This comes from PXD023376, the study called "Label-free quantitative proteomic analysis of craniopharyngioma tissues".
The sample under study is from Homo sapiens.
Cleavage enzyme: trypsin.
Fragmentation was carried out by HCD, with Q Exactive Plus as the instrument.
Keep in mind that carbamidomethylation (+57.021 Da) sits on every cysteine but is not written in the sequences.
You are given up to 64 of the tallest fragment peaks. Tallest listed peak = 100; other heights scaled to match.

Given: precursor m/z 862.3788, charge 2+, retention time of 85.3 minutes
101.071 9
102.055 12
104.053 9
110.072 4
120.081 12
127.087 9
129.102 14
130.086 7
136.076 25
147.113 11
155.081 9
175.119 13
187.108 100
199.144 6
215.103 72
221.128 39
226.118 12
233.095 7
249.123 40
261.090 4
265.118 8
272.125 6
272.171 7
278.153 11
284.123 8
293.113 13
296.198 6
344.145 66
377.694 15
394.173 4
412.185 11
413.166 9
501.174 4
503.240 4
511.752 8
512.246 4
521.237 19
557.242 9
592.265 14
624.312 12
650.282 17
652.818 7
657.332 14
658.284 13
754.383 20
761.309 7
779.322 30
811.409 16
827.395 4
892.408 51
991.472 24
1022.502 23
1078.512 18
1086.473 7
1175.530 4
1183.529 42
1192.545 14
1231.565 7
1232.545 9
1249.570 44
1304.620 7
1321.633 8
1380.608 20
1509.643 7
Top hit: DVEMGNSVIEENEMK
Estimated confidence: high
Elemental formula: C69H114N18O29S2
Monoisotopic mass: 1722.7441 Da
Intensity explained: 55%
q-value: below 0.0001
Source protein: Excitatory amino acid transporter 1 (SLC1A3, P43003)
Residues: 506-520
Observed mass: 1722.743 Da
Fragment ions: 187.108: a2; 215.103: b2; 344.145: b3; 892.408: y7; 1249.570: y11; 779.322: y6; 991.472: y8; 1380.608: y12; 521.237: y4; 1078.512: y9; 650.282: y5; 1192.545: y10; 129.102: y1-H2O; 102.055: immonium E; 278.153: y2; 147.113: y1; 104.053: immonium M; 1232.545: y11-NH3; 761.309: y6-H2O; 1509.643: y13; 130.086: y1-NH3; 233.095: int EM-CO; 1231.565: y11-H2O; 261.090: int EM; 1175.530: y10-NH3